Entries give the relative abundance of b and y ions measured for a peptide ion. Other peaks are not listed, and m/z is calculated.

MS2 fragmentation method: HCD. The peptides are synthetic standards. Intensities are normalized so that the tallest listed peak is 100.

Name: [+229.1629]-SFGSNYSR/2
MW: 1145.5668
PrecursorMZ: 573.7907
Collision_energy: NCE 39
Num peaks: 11
175.119 75 y1
262.151 10 y2
317.202 28 b1
425.214 9 y3
464.271 19 b2
521.292 24 b3
608.324 26 b4
683.311 26 y6
722.367 100 b5
830.379 26 y7
885.430 20 b6

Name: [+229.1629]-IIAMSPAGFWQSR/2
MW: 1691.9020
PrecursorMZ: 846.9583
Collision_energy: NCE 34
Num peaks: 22
175.119 14 y1
262.151 3 y2
343.254 100 b1
390.210 4 y3
456.338 54 b2
527.375 53 b3
576.289 7 y4
658.416 36 b4
745.448 42 b5
780.379 5 y6
851.416 3 y7
913.538 4 b7
948.469 42 y8
970.559 15 b8
1035.501 38 y9
1117.628 16 b9
1166.541 28 y10
1237.578 51 y11
1303.707 6 b10
1350.662 71 y12
1431.766 3 b11
1518.798 4 b12

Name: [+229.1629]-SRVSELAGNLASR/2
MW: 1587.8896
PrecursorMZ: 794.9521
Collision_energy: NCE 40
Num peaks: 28
175.119 69 y1
262.151 11 y2
317.202 10 b1
333.188 9 y3
446.272 9 y4
451.269 5 b6(2+)
473.303 18 b2
486.787 9 b7(2+)
515.298 21 b8(2+)
560.315 4 y5
572.320 100 b9(2+)
617.337 9 y6
628.862 26 b10(2+)
636.855 4 y12(2+)
659.404 3 b4
664.380 15 b11(2+)
688.374 12 y7
707.896 10 b12(2+)
788.446 15 b5
801.458 26 y8
901.530 5 b6
930.500 8 y9
972.568 6 b7
1017.532 27 y10
1029.589 15 b8
1116.601 33 y11
1143.632 37 b9
1327.753 5 b11